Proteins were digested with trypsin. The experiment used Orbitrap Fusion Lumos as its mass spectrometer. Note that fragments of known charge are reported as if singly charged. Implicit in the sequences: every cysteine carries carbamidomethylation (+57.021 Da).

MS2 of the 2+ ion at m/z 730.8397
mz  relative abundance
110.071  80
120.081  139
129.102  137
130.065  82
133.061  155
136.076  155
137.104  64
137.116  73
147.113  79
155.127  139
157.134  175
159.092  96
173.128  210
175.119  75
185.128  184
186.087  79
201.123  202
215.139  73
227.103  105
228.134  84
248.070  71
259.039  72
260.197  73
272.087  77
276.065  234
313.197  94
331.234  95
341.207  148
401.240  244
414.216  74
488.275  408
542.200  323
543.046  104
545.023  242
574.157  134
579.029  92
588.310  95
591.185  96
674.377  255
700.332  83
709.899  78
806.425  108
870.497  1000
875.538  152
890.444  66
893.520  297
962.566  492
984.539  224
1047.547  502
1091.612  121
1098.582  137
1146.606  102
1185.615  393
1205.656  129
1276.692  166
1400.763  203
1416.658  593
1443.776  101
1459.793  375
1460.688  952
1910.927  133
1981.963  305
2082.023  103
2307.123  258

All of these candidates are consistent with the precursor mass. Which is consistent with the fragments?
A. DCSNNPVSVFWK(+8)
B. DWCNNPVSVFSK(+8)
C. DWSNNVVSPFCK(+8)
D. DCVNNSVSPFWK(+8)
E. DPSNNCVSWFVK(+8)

It is A, DCSNNPVSVFWK(+8). Count of matched b and y ions: 10 for A, 1 for B, 1 for C, 5 for D and 2 for E.

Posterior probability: 0.99
Peaks accounted for:
- immonium F, 120.081
- y1-H2O, 137.116
- y1, 155.127
- immonium W, 159.092
- a2, 248.070
- b2, 276.065
- y2, 341.207
- y3, 488.275
- b5-NH3, 574.157
- b5, 591.185
- y5, 674.377
- y7, 870.497
- y8, 984.539
- y9, 1098.582
- y10, 1185.615